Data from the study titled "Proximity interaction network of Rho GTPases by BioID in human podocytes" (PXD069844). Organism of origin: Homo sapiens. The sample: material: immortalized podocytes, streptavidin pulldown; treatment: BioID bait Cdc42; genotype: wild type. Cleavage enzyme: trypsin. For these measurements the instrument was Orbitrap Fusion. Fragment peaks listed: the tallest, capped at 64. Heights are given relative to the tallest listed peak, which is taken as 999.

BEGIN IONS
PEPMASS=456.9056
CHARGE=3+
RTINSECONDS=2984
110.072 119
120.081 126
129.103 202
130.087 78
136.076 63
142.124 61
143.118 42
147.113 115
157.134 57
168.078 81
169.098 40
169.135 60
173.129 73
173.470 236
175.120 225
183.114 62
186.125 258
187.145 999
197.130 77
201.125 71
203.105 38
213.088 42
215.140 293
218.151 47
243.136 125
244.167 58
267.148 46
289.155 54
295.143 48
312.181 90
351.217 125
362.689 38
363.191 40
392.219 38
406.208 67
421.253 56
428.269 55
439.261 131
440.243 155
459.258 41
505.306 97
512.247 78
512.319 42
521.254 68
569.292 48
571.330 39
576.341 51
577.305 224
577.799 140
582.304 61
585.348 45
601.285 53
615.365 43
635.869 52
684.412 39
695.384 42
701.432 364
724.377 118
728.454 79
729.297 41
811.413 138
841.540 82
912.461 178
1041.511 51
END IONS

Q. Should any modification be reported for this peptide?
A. No, nothing to report.

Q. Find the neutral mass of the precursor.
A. 1367.695 Da, obtained as 3 × (m/z − 1.00728).

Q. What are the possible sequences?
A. TILETSFHQHR [very high]

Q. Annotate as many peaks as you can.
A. 175.120 (y1), 312.181 (y2), 440.243 (y3), 577.305 (y4), 289.155 (y4^2), 724.377 (y5), 362.689 (y5^2), 811.413 (y6), 406.208 (y6^2), 912.461 (y7), 1041.511 (y8), 521.254 (y8^2), 577.799 (y9^2), 215.140 (b2), 512.247 (y8-H2O^2), 569.292 (y9-NH3^2), 197.130 (b2-H2O), 439.261 (b4-H2O), 187.145 (a2), 243.136 (internal LE), 110.072 (imm. H), 120.081 (imm. F)

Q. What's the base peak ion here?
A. The peak at m/z 187.145 belongs to a2, i.e. the first 2 residues (TI), charge 1+, minus CO.

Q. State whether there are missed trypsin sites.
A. No, none.

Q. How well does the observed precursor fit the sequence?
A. From the calculated m/z, 456.9055, an error of +0.3 ppm follows.